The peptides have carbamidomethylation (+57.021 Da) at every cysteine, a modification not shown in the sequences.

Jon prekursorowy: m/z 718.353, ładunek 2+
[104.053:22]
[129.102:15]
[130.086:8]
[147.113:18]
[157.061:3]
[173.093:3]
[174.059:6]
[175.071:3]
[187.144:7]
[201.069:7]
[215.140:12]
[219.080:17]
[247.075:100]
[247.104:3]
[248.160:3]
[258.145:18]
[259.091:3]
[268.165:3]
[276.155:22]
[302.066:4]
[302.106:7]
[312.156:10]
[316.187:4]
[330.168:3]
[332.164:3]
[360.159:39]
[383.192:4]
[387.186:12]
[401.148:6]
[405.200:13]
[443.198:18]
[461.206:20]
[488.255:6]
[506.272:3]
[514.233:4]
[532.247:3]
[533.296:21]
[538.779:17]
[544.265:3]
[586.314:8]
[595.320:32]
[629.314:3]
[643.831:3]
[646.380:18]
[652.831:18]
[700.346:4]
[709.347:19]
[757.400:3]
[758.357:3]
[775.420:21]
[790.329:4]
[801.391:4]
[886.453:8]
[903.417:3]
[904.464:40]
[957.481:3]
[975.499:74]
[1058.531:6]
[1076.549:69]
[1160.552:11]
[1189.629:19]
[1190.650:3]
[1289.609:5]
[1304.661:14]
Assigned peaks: y1 (147.113) | y2 (276.155) | y3 (405.200) | y4 (533.296) | y5 (646.380) | y6 (775.420) | y7 (904.464) | y8 (975.499) | y8^2 (488.255) | y9 (1076.549) | y9^2 (538.779) | y10 (1189.629) | y10^2 (595.320) | y11 (1304.661) | y11^2 (652.831) | b2 (247.075) | b3 (360.159) | b4 (461.206) | b5 (532.247) | b7 (790.329) | b8 (903.417) | b10 (1160.552) | b11 (1289.609) | y1-18 (129.102) | y1-17 (130.086) | y2-18 (258.145) | y3-18 (387.186) | y7-18 (886.453) | y8-18 (957.481) | y9-18 (1058.531) | y10-18^2 (586.314) | y11-18^2 (643.831) | b4-18 (443.198) | b5-18 (514.233) | a2 (219.080) | a3 (332.164) | parent-18^2 (709.347) | internal-TA (173.093) | internal-LT-28 (187.144) | internal-LT (215.140) | internal-EE (259.091) | internal-DLT-18 (312.156) | internal-DLT (330.168) | imm(M) (104.053)
Candidates, best first:
1. MDLTAEELKEEK [firm]
Molecular formula: C60H102N14O24S; Share of listed intensity explained: 91%; Bonds covered: 11 of 11; Measured neutral mass: 1434.691 Da

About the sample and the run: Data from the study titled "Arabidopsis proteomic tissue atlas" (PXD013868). organism=Arabidopsis thaliana. Recorded for this sample: strain: Columbia-0; genotype: wild type. Digestion: trypsin. Mass spectrometer Q Exactive HF, fragmentation HCD.